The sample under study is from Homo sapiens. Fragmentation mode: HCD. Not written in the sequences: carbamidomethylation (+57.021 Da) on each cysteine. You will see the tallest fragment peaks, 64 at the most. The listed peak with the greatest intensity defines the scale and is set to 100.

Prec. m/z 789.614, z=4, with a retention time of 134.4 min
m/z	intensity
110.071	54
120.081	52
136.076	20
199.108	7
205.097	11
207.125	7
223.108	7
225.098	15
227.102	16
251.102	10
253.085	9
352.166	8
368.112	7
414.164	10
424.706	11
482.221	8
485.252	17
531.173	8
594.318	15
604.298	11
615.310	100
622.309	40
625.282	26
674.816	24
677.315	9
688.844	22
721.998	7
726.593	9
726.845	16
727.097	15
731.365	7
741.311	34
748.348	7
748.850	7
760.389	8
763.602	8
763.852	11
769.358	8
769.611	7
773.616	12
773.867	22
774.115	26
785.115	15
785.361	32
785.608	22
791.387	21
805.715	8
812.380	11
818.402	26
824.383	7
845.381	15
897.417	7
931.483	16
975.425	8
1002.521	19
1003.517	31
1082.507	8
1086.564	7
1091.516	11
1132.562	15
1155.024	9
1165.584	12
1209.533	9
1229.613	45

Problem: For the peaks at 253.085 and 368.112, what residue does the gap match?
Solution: The distance between the peaks is 115.027, which fits the residue mass of aspartate (D), 115.027.

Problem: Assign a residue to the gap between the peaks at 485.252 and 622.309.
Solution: Here the gap is 137.057, a match for histidine (H) with its residue mass of 137.059.

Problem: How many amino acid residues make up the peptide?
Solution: A total of 27 residues.

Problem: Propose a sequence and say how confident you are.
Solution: HSLFHPEDTGQVFQVSHSFPHPLYDM[Oxidation]S - very high, 99%

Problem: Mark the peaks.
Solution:
110.07,imm(H)
120.08,imm(F)
136.08,imm(Y)
199.11,PE-28 internal
225.10,b2
227.10,PE internal
253.09,y2
368.11,y3
424.71,b7^2+
482.22,b8^2+
485.25,b4
531.17,y4
594.32,a5
604.30,b5-18
622.31,b5
625.28,b11^2+
674.82,b12^2+
677.32,y6-64
741.31,y6
748.35,b13^2+
748.85,b13^2+ isotope
773.62,precursor-64^4+
773.87,precursor-64^4+ isotope
774.12,precursor-64^4+ 2nd isotope
785.12,precursor-18^4+
785.36,precursor-17^4+
785.61,precursor-17^4+ isotope
805.72,b21^3+
812.38,b14^2+
845.38,y22^3+
975.43,y8
1209.53,y10

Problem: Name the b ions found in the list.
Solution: b2, b4, b5, b7, b8, b11, b12, b13, b14 and b21.